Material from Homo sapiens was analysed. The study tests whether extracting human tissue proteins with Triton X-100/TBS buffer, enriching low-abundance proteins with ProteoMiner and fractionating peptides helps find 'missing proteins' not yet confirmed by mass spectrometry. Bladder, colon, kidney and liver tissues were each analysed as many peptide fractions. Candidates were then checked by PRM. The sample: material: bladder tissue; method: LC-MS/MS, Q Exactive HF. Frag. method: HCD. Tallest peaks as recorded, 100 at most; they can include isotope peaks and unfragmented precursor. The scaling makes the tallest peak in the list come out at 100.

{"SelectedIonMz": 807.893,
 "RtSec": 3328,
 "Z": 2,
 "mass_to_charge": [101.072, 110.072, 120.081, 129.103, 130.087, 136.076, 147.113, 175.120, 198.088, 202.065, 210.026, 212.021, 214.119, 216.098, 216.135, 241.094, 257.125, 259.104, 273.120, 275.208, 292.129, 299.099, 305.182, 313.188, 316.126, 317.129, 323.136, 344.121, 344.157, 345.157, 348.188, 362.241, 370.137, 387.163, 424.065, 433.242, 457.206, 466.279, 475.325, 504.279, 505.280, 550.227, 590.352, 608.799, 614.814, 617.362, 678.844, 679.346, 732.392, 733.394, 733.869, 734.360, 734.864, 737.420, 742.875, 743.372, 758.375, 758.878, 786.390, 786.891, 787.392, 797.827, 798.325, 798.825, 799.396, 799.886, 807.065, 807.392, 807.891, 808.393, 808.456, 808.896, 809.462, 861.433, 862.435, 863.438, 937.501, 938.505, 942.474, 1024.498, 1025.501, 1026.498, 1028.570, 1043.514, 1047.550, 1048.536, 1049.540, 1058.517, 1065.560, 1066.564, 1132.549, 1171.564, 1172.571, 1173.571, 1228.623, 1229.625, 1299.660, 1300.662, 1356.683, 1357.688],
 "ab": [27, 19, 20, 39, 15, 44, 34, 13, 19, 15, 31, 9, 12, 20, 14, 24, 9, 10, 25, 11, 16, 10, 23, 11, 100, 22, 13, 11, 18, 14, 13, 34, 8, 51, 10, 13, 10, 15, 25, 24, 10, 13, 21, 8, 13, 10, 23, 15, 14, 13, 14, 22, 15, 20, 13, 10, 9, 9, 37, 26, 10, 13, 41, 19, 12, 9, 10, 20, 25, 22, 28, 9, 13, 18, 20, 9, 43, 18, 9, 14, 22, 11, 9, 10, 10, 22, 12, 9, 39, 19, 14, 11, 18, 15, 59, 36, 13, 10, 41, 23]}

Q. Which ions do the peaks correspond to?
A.
147.11 y1
275.21 y2
362.24 y3
475.33 y4
590.35 y5
737.42 y6
937.50 y8
1065.56 y9
1228.62 y10
614.81 y10 2+
1299.66 y11
1356.68 y12
678.84 y12 2+
742.88 y13 2+
259.10 b2
316.13 b3
387.16 b4
550.23 b5
129.10 y1-H2O
130.09 y1-NH3
1047.55 y9-H2O
1048.54 y9-NH3
733.87 y13-H2O 2+
734.36 y13-NH3 2+
241.09 b2-H2O
299.10 b3-NH3
370.14 b4-NH3
807.89 p 2+
216.14 SK internal
257.13 QGA internal
292.13 YQ internal
101.07 imm(Q)
120.08 imm(F)
136.08 imm(Y)
317.13 b3 iso1
679.35 y12 2+ iso1
734.86 y13-NH3 2+ iso1
743.37 y13 2+ iso1
808.39 p 2+ iso1
808.90 p 2+ iso2
938.51 y8 iso1
1049.54 y9-NH3 iso1
1066.56 y9 iso1
1229.63 y10 iso1
1300.66 y11 iso1
1357.69 y12 iso1

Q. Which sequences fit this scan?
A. (carb)-SQGAYQEAFDISKK (99%)

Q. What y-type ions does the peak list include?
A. y1, y2, y3, y4, y5, y6, y8, y9, y10, y11, y12 and y13.

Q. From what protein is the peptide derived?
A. 14-3-3 protein theta (YWHAQ, P27348), residues 145 to 158.

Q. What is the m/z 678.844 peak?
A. That's y12 2+ at m/z 678.844, in other words the last 12 residues (GAYQEAFDISKK), charge 2+.

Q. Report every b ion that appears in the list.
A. b2, b3, b4 and b5.